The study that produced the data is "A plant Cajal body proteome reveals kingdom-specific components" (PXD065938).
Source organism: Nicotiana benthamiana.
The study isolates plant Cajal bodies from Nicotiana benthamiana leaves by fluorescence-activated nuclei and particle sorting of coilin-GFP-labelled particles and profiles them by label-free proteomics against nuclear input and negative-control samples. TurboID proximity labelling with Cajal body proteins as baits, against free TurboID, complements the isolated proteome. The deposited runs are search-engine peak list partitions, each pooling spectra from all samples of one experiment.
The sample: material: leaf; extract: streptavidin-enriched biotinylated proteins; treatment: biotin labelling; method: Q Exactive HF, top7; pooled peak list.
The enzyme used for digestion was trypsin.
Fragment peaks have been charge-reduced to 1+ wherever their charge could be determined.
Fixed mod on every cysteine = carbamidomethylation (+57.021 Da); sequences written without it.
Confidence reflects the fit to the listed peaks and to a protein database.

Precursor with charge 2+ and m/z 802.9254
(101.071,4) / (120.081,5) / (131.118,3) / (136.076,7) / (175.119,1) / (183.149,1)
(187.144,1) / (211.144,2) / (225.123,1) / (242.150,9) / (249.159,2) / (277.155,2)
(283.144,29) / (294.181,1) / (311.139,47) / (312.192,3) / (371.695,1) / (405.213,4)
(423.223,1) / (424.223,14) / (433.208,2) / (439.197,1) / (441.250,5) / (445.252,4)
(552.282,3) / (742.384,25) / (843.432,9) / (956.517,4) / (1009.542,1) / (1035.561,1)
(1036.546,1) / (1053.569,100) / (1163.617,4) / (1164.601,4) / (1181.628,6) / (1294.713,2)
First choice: FYLQPLTPAEAAQR (high)
Calculated mass: 1603.8358 Da
Error: +0.3 ppm
Explained intensity: 95%
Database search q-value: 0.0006
Observed mass: 1603.836 Da
Peak labels:
175.119  y1
445.252  y4
742.384  y7
371.695  y7^2
843.432  y8
956.517  y9
1053.569  y10
1181.628  y11
1294.713  y12
311.139  b2
424.223  b3
552.282  b4
1035.561  y10-H2O
1036.546  y10-NH3
1163.617  y11-H2O
1164.601  y11-NH3
283.144  a2
183.149  int PL-CO
211.144  int PL
242.150  int LQ
249.159  int YL-CO
277.155  int YL
294.181  int PLT-H2O
312.192  int PLT
405.213  int YLQ
101.071  imm Q
120.081  imm F
136.076  imm Y